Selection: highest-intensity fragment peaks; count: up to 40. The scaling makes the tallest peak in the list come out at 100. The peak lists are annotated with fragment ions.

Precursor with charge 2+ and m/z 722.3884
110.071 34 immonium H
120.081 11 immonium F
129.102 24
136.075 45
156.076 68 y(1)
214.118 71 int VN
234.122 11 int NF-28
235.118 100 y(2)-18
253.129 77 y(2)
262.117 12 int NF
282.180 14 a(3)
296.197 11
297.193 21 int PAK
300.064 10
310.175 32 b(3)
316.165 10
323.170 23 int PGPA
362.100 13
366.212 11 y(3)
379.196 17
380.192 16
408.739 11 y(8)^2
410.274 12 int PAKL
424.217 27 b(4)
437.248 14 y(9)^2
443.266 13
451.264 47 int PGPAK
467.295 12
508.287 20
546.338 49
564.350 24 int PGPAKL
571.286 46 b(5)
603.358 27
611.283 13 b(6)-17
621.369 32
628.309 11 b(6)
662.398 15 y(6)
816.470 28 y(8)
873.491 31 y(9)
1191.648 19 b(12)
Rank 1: (pyro)-QVVNFGPGPAKLPH - 99%
Mass error: -3.3 ppm
Share of listed intensity explained: 72%
Protein: Phosphoserine aminotransferase (PSAT1, Q9Y617)
Position in protein: 6-19
Protein's organism: Homo sapiens
Neutral mass: 1442.762 Da
Stretches of unproven order: Q1-V3, P7-G8, P9-K11

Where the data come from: Sample organism: Homo sapiens. The fragmentation method was HCD.